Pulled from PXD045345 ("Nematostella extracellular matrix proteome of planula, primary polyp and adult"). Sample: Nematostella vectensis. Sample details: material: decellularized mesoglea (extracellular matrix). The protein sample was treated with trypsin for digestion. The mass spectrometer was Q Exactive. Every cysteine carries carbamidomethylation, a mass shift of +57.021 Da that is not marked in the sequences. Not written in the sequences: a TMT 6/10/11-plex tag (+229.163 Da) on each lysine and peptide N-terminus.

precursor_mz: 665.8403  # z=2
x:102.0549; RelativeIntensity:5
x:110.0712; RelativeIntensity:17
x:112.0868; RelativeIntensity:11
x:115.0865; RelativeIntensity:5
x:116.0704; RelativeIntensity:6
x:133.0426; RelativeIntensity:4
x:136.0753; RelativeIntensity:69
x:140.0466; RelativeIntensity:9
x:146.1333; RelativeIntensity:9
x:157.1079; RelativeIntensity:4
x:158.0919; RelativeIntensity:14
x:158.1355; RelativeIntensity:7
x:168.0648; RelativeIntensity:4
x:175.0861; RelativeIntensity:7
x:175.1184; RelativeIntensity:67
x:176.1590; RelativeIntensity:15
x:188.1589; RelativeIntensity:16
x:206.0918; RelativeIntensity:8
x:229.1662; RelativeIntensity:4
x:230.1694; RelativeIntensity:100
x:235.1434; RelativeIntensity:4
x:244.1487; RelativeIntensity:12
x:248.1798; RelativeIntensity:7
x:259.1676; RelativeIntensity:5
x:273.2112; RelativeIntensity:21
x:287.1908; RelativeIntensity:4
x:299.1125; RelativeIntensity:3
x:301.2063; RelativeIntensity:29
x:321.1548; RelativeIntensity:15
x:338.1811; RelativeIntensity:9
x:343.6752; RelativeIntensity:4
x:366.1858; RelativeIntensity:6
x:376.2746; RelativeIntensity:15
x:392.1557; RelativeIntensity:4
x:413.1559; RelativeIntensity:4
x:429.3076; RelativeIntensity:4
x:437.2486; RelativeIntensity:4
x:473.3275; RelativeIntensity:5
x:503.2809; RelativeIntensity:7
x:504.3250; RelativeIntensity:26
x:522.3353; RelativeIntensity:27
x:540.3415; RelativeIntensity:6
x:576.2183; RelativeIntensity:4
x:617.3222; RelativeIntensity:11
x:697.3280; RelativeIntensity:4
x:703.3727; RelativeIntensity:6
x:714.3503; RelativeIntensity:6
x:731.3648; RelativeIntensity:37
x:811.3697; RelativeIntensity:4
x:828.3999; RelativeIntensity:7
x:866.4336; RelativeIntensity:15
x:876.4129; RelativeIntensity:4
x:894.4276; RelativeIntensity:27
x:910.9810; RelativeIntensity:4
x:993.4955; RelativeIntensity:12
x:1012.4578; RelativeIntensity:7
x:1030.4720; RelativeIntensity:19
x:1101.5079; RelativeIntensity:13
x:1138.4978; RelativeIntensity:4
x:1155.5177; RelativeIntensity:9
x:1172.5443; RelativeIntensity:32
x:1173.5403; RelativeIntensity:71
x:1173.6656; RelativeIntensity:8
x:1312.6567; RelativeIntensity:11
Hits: {"AW[Oxidation]NNYVYR": "90%"}
Calculated mass: 1329.6669 Da | Mass error: -0.6 ppm | Intensity explained: 55% | Backbone bonds with an ion: 7 of 7 | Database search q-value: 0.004 | Source protein: Chitin-binding type-2 domain-containing protein (NEMVEDRAFT_v1g214761, A7SN02) | Taxon: Nematostella vectensis | Order not fixed by the main ion series: none
Identified fragments: 230.17 (whole tag); 136.08 (imm Y); 175.12 (y1); 731.36 (b4); 301.21 (b1); 894.43 (b5); 273.21 (a1); 1030.47 (y7); 321.15 (y2-NH3); 866.43 (a5); 158.09 (y1-NH3); 993.50 (b6); 112.09 (imm R-NH3); 617.32 (b3); 338.18 (y2); 828.40 (y6); 503.28 (b2); 714.35 (y5); 703.37 (a4); 697.33 (y5-NH3); 876.41 (b5-H2O); 437.25 (y3); 157.11 (y1-H2O); 392.16 (internal NNY); 811.37 (y6-NH3)